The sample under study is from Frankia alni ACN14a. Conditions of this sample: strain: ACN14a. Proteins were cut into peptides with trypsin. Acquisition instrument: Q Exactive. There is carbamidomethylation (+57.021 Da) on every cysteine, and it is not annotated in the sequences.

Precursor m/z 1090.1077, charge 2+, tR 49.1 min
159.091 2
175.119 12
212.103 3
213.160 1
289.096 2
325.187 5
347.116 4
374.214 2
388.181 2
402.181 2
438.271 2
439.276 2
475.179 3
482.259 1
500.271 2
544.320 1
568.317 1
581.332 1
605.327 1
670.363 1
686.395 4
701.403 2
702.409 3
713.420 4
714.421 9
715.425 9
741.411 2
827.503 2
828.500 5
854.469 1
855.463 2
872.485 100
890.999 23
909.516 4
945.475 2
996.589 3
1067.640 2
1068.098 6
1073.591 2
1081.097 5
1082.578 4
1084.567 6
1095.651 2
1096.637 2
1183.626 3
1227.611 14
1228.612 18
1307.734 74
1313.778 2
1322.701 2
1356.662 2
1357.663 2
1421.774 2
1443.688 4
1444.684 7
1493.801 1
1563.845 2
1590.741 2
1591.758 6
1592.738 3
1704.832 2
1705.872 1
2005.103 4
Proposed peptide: VLADTVAAVRVPDPAVTVTER
Est. probability: 0.99
Chemical formula: C95H163N27O31
Calculated monoisotopic mass: 2178.2008 Da
Share of listed intensity explained: 64%
Backbone bonds with an ion: 10 of 20
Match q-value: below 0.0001
Protein's organism: Frankia alni
Peak assignments: 872.49 = y8, 1307.73 = b13, 891.00 = y17++, 175.12 = y1, 1084.57 = y10, 1081.10 = precursor-H2O++, 2005.10 = b20, 713.42 = a8, 1183.63 = y11, 996.59 = b10, 1563.85 = y15-NH3, 1095.65 = b11, 1322.70 = y12-NH3, 388.18 = y3-NH3, 855.46 = y8-NH3, 500.27 = b5, 741.41 = b8, 1421.77 = y13-NH3, 854.47 = y8-H2O, 213.16 = b2, 605.33 = y5, 482.26 = b5-H2O, 670.36 = y12++, 581.33 = b6-H2O
Another precursor seems to contribute: WCQLFSEPNAGSDAAAVQAR (2+, m/z 1089.51): 347.12 = b2, 374.21 = y3, 475.18 = b3, 544.32 = y5, 686.40 = y7, 945.48 = y10, 1227.61 = y13, 1443.69 = y15